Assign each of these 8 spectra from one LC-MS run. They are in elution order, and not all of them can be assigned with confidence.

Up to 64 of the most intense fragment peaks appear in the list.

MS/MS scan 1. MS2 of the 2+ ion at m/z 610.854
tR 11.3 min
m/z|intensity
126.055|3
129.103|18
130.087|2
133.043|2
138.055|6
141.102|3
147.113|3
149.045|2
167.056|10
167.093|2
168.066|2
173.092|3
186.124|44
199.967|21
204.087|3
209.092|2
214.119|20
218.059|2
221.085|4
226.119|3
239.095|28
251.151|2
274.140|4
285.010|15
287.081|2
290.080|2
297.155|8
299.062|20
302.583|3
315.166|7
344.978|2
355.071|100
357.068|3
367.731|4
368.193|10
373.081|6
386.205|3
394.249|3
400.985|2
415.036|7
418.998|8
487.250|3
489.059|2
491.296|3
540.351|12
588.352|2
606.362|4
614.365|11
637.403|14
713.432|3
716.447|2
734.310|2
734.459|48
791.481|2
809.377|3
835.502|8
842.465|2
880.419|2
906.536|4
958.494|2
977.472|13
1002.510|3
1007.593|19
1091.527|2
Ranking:
- (cam)-GVTATPPPPAKK (0.65)
Neutral mass: 1219.693 Da
Fragment assignments: y1-H2O (129.103); y1-NH3 (130.087); y1 (147.113); a2 (186.124); b2 (214.119); TAT internal (274.140); b3-H2O (297.155); b3 (315.166); y7 2+ (367.731); b4-H2O (368.193); b4 (386.205); b5 (487.250); PPPAK internal (491.296); y5 (540.351); PPPPAK internal (588.352); y6 (637.403); y7 (734.459); y8 (835.502); y9 (906.536); y10 (1007.593)

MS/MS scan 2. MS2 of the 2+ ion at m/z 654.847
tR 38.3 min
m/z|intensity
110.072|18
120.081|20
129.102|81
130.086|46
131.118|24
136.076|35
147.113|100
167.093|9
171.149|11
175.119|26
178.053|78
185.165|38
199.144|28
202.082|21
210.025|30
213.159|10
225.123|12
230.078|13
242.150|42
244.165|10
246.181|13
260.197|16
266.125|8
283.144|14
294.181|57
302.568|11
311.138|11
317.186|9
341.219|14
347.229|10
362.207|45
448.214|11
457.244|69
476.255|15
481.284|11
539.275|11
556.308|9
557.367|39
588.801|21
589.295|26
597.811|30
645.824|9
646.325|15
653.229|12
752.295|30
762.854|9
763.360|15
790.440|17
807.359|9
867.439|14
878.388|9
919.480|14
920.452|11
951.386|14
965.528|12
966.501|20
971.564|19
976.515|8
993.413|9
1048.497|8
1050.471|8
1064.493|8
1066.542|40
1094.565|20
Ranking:
- IQFESKEDAIK isolated at M+1 (0.99)
Explained intensity: 35%; Protein match: NADH dehydrogenase [ubiquinone] iron-sulfur protein 4, mitochondrial (GEV33_010395, A0A8J6HD02); Neutral mass: 1307.679 Da (M+1 peak); Residues the ladder does not order: S5-A9
Fragment assignments: imm F (120.081); y1-H2O (129.102); y1-NH3 (130.086); y1 (147.113); b2-NH3 (225.123); b2 (242.150); y2 (260.197); y10-H2O 2+ (588.801); y10-NH3 2+ (589.295); y10 2+ (597.811); parent-NH3 2+ (645.824); parent-NH3 2+ isotope (646.325); y7 (790.440); y8 (919.480); b9 (1048.497); y9 (1066.542)

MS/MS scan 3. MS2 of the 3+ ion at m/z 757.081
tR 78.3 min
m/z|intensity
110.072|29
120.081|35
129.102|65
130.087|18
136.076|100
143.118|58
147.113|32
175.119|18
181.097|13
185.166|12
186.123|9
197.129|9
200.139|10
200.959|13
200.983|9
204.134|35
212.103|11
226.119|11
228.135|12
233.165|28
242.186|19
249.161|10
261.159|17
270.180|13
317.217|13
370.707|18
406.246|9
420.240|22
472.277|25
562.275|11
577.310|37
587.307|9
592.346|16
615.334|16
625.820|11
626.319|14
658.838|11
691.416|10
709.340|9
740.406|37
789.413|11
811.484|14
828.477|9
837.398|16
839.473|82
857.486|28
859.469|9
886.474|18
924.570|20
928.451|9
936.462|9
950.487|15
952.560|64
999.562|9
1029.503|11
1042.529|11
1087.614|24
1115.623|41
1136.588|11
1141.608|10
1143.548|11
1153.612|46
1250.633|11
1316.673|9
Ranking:
- TNRPVTAVIYPNNHVFQIGK isolated at M+1 (0.99)
Explained intensity: 62%; Protein match: Trehalase (GEV33_004509, A0A8J6HRE5); Neutral mass: 2268.221 Da (M+1 peak); Residues the ladder does not order: T1-A7, P11-N13, F16-Q17
Fragment assignments: imm H (110.072); imm F (120.081); y1-H2O (129.102); y1-NH3 (130.087); imm Y (136.076); y1 (147.113); y2-H2O (186.123); PV internal (197.129); y2 (204.134); PN internal (212.103); y3 (317.217); b7 2+ (370.707); b8 2+ (420.240); PNNHV internal (562.275); y10 2+ (577.310); y5 (592.346); y11 2+ (658.838); y6 (691.416); PNNHVF internal (709.340); b7 (740.406); b14 2+ (789.413); a8 (811.484); y7 (828.477); b8 (839.473); a9 (924.570); b9 (952.560); b10 (1115.623); y10-NH3 (1136.588); y10 (1153.612); y11 (1316.673)

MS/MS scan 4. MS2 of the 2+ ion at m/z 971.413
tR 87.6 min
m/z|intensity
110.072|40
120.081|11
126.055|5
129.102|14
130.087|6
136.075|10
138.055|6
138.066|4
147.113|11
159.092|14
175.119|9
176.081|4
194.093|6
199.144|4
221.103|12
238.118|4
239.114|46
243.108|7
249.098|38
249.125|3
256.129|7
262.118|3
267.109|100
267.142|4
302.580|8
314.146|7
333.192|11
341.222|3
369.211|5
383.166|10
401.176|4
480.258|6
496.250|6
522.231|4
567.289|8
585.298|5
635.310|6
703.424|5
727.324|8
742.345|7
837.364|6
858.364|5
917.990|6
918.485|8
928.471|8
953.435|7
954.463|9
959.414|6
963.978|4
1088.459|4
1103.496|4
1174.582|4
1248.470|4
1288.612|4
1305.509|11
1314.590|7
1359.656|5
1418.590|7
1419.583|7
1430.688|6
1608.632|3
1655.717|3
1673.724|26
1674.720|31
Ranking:
- HEPSALGC(cam)ETMC(cam)SFWK isolated at M+2 (0.99)
Explained intensity: 68%; Protein match: C3H1-type domain-containing protein (GEV33_011358, A0A8J6HBZ5); Neutral mass: 1940.811 Da (M+2 peak); Residues the ladder does not order: H1-E2, P3-A5, G7-C8
Fragment assignments: imm H (110.072); imm F (120.081); y1-H2O (129.102); y1-NH3 (130.087); y1 (147.113); imm W (159.092); PSA-H2O internal (238.118); a2 (239.114); b2-H2O (249.098); PSA internal (256.129); b2 (267.109); y2 (333.192); PSAL internal (369.211); y3 (480.258); b5 (522.231); y4 (567.289); b6 (635.310); y5 (727.324); y14 2+ (837.364); y6 (858.364); y7 (959.414); y8 (1088.459); y10 (1305.509); y11 (1418.590); y11 isotope (1419.583); y14-H2O (1655.717); y14 (1673.724); y14 isotope (1674.720)

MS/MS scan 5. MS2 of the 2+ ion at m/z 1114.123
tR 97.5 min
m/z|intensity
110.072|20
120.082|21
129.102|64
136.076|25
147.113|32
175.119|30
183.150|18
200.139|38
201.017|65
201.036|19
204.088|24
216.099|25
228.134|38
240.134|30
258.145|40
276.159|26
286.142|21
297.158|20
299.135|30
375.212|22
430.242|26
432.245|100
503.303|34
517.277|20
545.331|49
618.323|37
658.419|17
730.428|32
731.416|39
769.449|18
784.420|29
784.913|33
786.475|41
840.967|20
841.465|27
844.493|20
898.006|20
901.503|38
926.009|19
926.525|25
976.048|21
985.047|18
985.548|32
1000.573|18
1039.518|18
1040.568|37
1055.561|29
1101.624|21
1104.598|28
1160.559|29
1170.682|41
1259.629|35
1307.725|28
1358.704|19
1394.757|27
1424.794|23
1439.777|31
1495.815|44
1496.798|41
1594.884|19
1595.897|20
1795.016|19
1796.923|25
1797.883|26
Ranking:
- KQFVQVTSHGIVDQLLGVEK isolated at M+2 (0.99)
Explained intensity: 60%; Protein match: Apolipophorin (GEV33_014302, A0A8J6LD42); Neutral mass: 2226.231 Da (M+2 peak); Residues the ladder does not order: K1-Q2, F3-V4, G10-I11
Fragment assignments: imm H (110.072); imm F (120.082); y1-H2O (129.102); y1 (147.113); VQ-CO internal (200.139); VQ internal (228.134); b2-NH3 (240.134); y2-H2O (258.145); y2 (276.159); GVE internal (286.142); y4 (432.245); b4 (503.303); y5 (545.331); y6 (658.419); b6 (730.428); y7-NH3 (769.449); b14 2+ (784.420); y7 (786.475); b15 2+ (840.967); b15 2+ isotope (841.465); y8 (901.503); b17 2+ (926.009); y18-H2O 2+ (976.048); y18 2+ (985.047); y18 2+ isotope (985.548); y9 (1000.573); y19-NH3 2+ (1040.568); b9 (1055.561); parent-NH3 2+ (1104.598); y11 (1170.682); y12 (1307.725); y13 (1394.757); b13 (1439.777); y14 (1495.815); y15 (1594.884); y15 isotope (1595.897)

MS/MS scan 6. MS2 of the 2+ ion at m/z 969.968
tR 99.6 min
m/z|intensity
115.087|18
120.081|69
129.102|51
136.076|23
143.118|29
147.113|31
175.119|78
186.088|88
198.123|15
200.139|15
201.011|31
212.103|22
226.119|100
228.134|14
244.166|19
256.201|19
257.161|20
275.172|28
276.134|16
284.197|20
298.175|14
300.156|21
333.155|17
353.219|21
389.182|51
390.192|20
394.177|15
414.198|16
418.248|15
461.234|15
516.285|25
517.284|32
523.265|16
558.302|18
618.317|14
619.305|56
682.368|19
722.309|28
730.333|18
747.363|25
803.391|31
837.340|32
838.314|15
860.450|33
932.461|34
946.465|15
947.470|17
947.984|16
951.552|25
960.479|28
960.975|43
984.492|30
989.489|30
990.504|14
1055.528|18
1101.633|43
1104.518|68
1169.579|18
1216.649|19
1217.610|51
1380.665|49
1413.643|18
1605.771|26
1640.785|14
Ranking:
- ANFPQYIDELQGTADGAK isolated at M+1 (0.99)
Explained intensity: 43%; Protein match: Peptidase C45 hydrolase domain-containing protein (GEV33_010745, A0A8J6L8P3); Neutral mass: 1937.921 Da (M+1 peak); Residues the ladder does not order: A1-N2, P4-Q5, G12-T13, A14-D15, G16-A17
Fragment assignments: imm F (120.081); y1-H2O (129.102); imm Y (136.076); y1 (147.113); b2 (186.088); y2-H2O (200.139); y3-H2O (257.161); y3 (275.172); b3 (333.155); PQY internal (389.182); y5 (461.234); y7 (619.305); y8-NH3 (730.333); y8 (747.363); y15 2+ (803.391); y9 (860.450); y10 (989.489); y11 (1104.518); y12 (1217.610); y13 (1380.665); y15 (1605.771)

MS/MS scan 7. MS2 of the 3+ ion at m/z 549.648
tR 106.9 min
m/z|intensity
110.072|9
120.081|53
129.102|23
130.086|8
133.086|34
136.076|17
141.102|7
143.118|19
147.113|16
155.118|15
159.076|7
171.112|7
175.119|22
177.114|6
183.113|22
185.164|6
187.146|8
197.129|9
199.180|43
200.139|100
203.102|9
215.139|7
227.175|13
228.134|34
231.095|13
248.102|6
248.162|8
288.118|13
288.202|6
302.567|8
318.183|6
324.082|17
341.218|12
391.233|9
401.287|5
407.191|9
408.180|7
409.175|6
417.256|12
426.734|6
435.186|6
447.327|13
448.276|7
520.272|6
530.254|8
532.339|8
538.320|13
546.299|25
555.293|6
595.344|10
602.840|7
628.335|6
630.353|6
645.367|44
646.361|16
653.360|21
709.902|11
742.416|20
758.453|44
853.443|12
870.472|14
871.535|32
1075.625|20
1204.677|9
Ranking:
- NLITEGFLLVENRK isolated at M+1 (0.99)
Explained intensity: 61%; Protein match: Tudor domain-containing protein (GEV33_003055, A0A8J6HSB3); Neutral mass: 1645.922 Da (M+1 peak); Residues the ladder does not order: N1-L2, N12-R13
Fragment assignments: imm F (120.081); y1-H2O (129.102); y1-NH3 (130.086); y1 (147.113); IT-CO internal (187.146); IT-H2O internal (197.129); LI-CO internal (199.180); a2 (200.139); IT internal (215.139); LI internal (227.175); b2 (228.134); TEG internal (288.118); GFL internal (318.183); b3 (341.218); y3 (417.256); TEGF internal (435.186); y9 2+ (538.320); y4 (546.299); y10 2+ (602.840); b6 (628.335); y5 (645.367); y11 2+ (653.360); y12 2+ (709.902); y6 (758.453); b8-H2O (870.472); y7 (871.535); y9 (1075.625); y10 (1204.677)

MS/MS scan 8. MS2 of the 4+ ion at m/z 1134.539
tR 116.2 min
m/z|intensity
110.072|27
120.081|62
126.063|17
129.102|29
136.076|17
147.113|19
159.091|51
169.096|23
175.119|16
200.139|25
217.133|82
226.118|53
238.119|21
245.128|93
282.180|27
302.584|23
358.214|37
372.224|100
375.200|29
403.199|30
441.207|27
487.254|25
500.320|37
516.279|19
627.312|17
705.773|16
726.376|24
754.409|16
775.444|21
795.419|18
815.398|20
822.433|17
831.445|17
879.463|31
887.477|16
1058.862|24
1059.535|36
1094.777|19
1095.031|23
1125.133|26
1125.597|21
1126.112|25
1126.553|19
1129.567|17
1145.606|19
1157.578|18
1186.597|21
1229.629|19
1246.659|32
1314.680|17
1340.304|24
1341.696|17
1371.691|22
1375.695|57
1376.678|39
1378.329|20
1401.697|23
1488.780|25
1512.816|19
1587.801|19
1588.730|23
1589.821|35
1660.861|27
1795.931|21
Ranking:
- ASPFIEC(cam)N(deam)GAQGTC(cam)HYFANTLSFWLATIETNQQFQKPQK isolated at M+1 (0.65)
- ASPFIEC(cam)NGAQGTC(cam)HYFANTLSFWLATIETNQQFQKPQK isolated at M+2 (0.10)
- ASPFIEC(cam)NGAQGTC(cam)HYFAN(deam)TLSFWLATIETNQQFQKPQK isolated at M+1 (0.10)
Either deamidation, or the instrument picked a heavier isotope.
Protein match: Collagen IV NC1 domain-containing protein (GEV33_008998, A0A8J6HG47); Neutral mass: 4534.127 Da (M+1 peak)
Fragment assignments, assuming the first: imm H (110.072); imm F (120.081); y1-H2O (129.102); imm Y (136.076); y1 (147.113); imm W (159.091); PF-CO internal (217.133); PQ internal (226.118); b3-H2O (238.119); PF internal (245.128); PFI internal (358.214); y3 (372.224); a4 (375.200); b4 (403.199); PFIE internal (487.254); y4 (500.320); b5 (516.279); b6-H2O (627.312); y6 (775.444); y13 2+ (795.419); y14-NH3 2+ (822.433); y15 2+ (887.477); y9 (1145.606); y30 3+ (1186.597); y10-NH3 (1229.629); y10 (1246.659); y34 3+ (1340.304); y11 (1375.695); y12 (1488.780); y13 (1589.821); y14 (1660.861)

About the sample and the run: Sample: Tenebrio molitor. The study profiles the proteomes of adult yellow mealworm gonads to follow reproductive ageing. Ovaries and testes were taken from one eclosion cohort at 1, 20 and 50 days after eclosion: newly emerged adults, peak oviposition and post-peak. Sample details: material: ovary; time: 1 days post-eclosion. The proteins were cleaved with trypsin. Peptides were fragmented with HCD and the spectra were recorded on Q Exactive HF.